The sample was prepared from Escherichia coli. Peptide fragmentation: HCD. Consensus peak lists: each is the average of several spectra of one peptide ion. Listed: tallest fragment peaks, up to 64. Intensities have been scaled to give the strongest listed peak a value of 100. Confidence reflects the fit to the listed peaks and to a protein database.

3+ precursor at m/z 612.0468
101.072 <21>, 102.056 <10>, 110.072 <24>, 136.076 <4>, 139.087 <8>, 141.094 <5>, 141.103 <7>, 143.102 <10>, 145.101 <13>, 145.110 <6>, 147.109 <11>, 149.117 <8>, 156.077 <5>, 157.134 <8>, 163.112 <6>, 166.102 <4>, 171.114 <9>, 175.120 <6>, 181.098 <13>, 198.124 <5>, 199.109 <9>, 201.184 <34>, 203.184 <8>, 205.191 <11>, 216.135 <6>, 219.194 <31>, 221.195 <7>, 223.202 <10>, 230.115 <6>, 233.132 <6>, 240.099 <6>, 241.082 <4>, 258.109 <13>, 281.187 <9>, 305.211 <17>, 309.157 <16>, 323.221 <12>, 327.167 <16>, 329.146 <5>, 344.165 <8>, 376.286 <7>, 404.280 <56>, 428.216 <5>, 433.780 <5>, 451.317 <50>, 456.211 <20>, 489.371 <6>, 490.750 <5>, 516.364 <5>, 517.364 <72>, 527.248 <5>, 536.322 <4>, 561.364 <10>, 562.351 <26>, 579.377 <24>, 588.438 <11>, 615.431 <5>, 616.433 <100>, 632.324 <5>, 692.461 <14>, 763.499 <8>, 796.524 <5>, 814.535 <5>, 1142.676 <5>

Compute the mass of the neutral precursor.
1833.119 Da, the result of (m/z minus 1.00728) times 3.

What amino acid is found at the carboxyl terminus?
K, that is, lysine.

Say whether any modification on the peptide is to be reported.
Yep: an iTRAQ 8-plex tag on the N-terminus and an iTRAQ 8-plex tag on K11.

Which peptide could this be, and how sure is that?
(itraq8)-VLVPTQEAIQK(itraq8)
Confidence: firm, 99%

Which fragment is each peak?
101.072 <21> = Q immonium, 102.056 <10> = E immonium, 110.072 <24> = ?, 136.076 <4> = ?, 139.087 <8> = ?, 141.094 <5> = ?, 141.103 <7> = ?, 143.102 <10> = ?, 145.101 <13> = ?, 145.110 <6> = ?, 147.109 <11> = ?, 149.117 <8> = ?, 156.077 <5> = ?, 157.134 <8> = ?, 163.112 <6> = ?, 166.102 <4> = ?, 171.114 <9> = int PT-CO, 175.120 <6> = ?, 181.098 <13> = int PT-H2O, 198.124 <5> = ?, 199.109 <9> = int PT, 201.184 <34> = ?, 203.184 <8> = ?, 205.191 <11> = ?, 216.135 <6> = ?, 219.194 <31> = ?, 221.195 <7> = ?, 223.202 <10> = ?, 230.115 <6> = int TQ, 233.132 <6> = ?, 240.099 <6> = int QE-H2O, 241.082 <4> = ?, 258.109 <13> = int QE, 281.187 <9> = ?, 305.211 <17> = cleaved tag, 309.157 <16> = int PTQ-H2O, 323.221 <12> = ?, 327.167 <16> = int PTQ, 329.146 <5> = int QEA, 344.165 <8> = ?, 376.286 <7> = a1, 404.280 <56> = b1, 428.216 <5> = ?, 433.780 <5> = ?, 451.317 <50> = y1, 456.211 <20> = int PTQE, 489.371 <6> = a2, 490.750 <5> = ?, 516.364 <5> = ?, 517.364 <72> = b2, 527.248 <5> = int PTQEA, 536.322 <4> = ?, 561.364 <10> = y2-H2O, 562.351 <26> = y2-NH3, 579.377 <24> = y2, 588.438 <11> = a3, 615.431 <5> = ?, 616.433 <100> = b3, 632.324 <5> = ?, 692.461 <14> = y3, 763.499 <8> = y4, 796.524 <5> = b5-H2O, 814.535 <5> = b5, 1142.676 <5> = b8

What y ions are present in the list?
y1, y2, y3 and y4.